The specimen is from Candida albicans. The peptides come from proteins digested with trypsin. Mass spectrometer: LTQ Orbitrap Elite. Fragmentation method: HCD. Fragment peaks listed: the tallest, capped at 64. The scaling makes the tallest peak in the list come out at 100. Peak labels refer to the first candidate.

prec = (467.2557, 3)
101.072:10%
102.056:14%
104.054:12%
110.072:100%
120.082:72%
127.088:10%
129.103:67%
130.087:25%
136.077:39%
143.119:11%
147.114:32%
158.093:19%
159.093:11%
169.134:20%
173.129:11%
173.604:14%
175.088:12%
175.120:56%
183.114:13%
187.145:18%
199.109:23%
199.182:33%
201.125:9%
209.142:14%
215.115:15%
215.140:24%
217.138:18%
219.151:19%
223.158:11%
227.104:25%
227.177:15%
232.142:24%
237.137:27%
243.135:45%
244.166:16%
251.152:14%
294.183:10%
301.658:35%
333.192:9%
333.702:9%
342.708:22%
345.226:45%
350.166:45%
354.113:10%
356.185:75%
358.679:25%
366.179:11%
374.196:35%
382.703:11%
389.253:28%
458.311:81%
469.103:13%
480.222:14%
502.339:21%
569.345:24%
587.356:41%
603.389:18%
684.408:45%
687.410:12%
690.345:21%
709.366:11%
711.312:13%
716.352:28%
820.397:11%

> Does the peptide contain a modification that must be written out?
No reportable modification.

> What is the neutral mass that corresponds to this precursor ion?
1398.745 Da = 3 × (m/z − 1.00728).

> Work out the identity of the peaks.
175.120 y1, 232.142 y2, 345.226 y3, 458.311 y4, 587.356 y5, 294.183 y5++, 684.408 y6, 342.708 y6++, 237.137 b2, 374.196 b3, 301.658 b5++, 716.352 b6, 358.679 b6++, 158.093 y1-NH3, 215.115 y2-NH3, 569.345 y5-H2O, 333.702 y6-H2O++, 356.185 b3-H2O, 350.166 b6-NH3++, 209.142 a2, 199.109 internal-PE-CO, 199.182 internal-LL-CO, 215.140 internal-EL-CO, 223.158 internal-HI-CO, 227.104 internal-PE, 227.177 internal-LL, 243.135 internal-EL, 251.152 internal-HI, 366.179 internal-HID, 480.222 internal-HIDN, 102.056 imm(E), 110.072 imm(H)

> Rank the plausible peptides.
HVHIDNPELLGR
Chance of being right: 99%

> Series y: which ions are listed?
y1, y2, y3, y4, y5 and y6.